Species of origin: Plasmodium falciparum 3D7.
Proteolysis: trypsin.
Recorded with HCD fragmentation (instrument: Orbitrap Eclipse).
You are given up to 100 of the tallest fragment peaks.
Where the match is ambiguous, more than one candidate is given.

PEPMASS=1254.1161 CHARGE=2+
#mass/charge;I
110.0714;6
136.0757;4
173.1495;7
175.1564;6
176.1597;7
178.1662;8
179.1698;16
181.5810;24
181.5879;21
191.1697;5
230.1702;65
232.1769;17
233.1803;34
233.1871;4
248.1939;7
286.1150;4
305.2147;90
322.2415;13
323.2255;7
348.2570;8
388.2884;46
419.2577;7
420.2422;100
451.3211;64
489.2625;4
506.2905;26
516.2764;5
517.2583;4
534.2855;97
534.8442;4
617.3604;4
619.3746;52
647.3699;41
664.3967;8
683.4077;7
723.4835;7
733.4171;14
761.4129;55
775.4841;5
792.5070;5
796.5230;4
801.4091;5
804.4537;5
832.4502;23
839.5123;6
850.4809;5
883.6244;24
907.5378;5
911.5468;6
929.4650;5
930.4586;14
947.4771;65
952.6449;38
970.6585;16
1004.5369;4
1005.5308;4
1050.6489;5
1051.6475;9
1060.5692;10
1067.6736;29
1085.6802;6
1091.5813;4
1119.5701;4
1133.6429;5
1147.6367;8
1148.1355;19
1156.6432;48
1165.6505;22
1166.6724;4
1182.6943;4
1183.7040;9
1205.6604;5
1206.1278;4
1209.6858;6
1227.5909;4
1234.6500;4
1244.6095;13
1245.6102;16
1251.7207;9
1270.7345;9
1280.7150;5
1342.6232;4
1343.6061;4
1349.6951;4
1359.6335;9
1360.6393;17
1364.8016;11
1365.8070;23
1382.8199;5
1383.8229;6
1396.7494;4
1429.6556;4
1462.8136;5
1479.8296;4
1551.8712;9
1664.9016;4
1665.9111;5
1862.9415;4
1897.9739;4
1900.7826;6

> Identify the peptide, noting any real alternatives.
[TMTpro]-DNINADLS[Phospho]DDS[Phospho]K[TMTpro]K[TMTpro] - 99%

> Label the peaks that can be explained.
[(420.24, "b1"), (534.29, "b2"), (305.21, "tag ion"), (947.48, "b6"), (451.32, "y1"), (761.41, "b4"), (619.37, "a3"), (647.37, "b3"), (952.64, "y3-H3PO4"), (1067.67, "y4-H3PO4"), (506.29, "a2"), (883.62, "y2"), (832.45, "b5"), (1165.65, "y4"), (1245.61, "prec-NH3++"), (930.46, "b6-NH3"), (733.42, "a4"), (1244.61, "b9-H3PO4"), (1060.57, "b7"), (1359.63, "b10-H3PO4"), (1147.64, "y4-H2O"), (929.47, "b6-H2O"), (516.28, "b2-H2O"), (804.45, "a5"), (1182.69, "y5-H3PO4"), (517.26, "b2-NH3"), (1429.66, "y6-H2O"), (1349.70, "y6-H3PO4")]